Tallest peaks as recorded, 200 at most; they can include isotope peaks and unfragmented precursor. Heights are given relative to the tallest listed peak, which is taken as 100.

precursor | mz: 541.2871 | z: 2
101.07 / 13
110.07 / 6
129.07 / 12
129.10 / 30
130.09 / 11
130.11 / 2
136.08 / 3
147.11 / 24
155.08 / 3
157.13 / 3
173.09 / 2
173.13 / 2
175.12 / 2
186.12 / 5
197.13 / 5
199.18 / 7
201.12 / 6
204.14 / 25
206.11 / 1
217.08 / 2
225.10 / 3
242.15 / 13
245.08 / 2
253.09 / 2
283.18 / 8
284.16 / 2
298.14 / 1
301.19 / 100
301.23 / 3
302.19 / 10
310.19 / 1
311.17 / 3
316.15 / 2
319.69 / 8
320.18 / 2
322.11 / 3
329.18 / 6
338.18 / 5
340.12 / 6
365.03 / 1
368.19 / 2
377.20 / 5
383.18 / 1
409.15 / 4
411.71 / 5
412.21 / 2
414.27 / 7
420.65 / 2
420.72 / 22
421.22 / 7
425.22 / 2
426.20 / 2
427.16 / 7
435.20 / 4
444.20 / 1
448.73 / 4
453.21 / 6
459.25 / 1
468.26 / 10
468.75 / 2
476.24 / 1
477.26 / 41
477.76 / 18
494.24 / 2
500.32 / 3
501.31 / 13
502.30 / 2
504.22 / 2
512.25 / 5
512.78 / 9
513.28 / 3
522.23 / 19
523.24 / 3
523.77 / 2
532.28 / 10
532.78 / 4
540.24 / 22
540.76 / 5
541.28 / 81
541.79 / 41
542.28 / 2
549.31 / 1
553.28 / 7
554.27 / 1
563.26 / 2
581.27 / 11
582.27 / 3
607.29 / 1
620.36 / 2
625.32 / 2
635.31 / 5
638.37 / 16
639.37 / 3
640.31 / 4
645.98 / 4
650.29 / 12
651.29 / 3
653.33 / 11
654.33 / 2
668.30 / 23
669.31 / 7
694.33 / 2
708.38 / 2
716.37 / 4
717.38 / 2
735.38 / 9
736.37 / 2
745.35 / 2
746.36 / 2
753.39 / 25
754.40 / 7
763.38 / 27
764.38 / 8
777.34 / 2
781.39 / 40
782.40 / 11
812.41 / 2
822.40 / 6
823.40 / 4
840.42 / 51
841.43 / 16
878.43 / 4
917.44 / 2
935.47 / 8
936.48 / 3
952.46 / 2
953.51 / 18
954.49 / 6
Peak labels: 147.11 -> y1 +K | 204.14 -> y2 +G | 301.19 -> y3 +P | 414.27 -> y4 +L | 501.31 -> y5 +S | 638.37 -> y6 +H | 319.69 -> y6++ | 753.39 -> y7 +D | 377.20 -> y7++ | 840.42 -> y8 +S | 420.72 -> y8++ | 953.51 -> y9 +L | 477.26 -> y9++ | 512.78 -> y10++ +A | 129.07 -> b2 +GA | 242.15 -> b3 +L | 329.18 -> b4 +S | 581.27 -> b6 +DH | 668.30 -> b7 +S | 781.39 -> b8 +L | 935.47 -> b10 +PG | 129.10 -> y1-H2O | 130.09 -> y1-NH3 | 186.12 -> y2-H2O | 283.18 -> y3-H2O | 284.16 -> y3-NH3 | 620.36 -> y6-H2O | 735.38 -> y7-H2O | 411.71 -> y8-H2O++ | 412.21 -> y8-NH3++ | 936.48 -> y9-NH3 | 468.26 -> y9-H2O++ | 468.75 -> y9-NH3++ | 311.17 -> b4-H2O | 426.20 -> b5-H2O | 563.26 -> b6-H2O | 650.29 -> b7-H2O | 763.38 -> b8-H2O | 101.07 -> a2 | 553.28 -> a6 | 640.31 -> a7 | 532.28 -> parent-H2O++ | 155.08 -> int PG | 173.13 -> int LS-CO | 201.12 -> int LS | 225.10 -> int HS | 253.09 -> int DH | 298.14 -> int LSD-H2O | 316.15 -> int LSD | 322.11 -> int SDH-H2O | 338.18 -> int HSL | 340.12 -> int SDH | 427.16 -> int SDHS | 110.07 -> Imm-H | 130.11 -> y1-H2O iso1 | 302.19 -> y3 iso1 | 421.22 -> y8++ iso1 | 477.76 -> y9++ iso1 | 513.28 -> y10++ iso1 | 532.78 -> parent-H2O++ iso1 | 639.37 -> y6 iso1 | 669.31 -> b7 iso1 | 754.40 -> y7 iso1 | 782.40 -> b8 iso1 | 841.43 -> y8 iso1
Plausible peptides:
1) GALSDHSLPGK 99%
Monoisotopic mass: 1080.5564 Da; Error: +3.0 ppm; Share of listed intensity explained: 70%; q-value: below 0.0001; Protein: DNA gyrase subunit B (gyrB, A0A4V0YQB4); Precursor neutral mass: 1080.560 Da

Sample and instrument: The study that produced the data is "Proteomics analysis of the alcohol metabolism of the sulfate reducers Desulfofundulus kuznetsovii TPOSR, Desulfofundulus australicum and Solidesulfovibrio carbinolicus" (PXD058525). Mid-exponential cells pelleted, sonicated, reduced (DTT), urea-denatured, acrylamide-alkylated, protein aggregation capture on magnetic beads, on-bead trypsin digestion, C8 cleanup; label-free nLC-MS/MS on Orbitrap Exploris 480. Conditions of this sample: material: cells; genotype: wild type; treatment: electron donor: ethanol; dose: 20 mM; medium: sulfate basal medium with cobalt and vitamin B12; time: mid-exponential phase. The digest was prepared with trypsin. Instrument used: Orbitrap Exploris 480. Fragmentation used: HCD.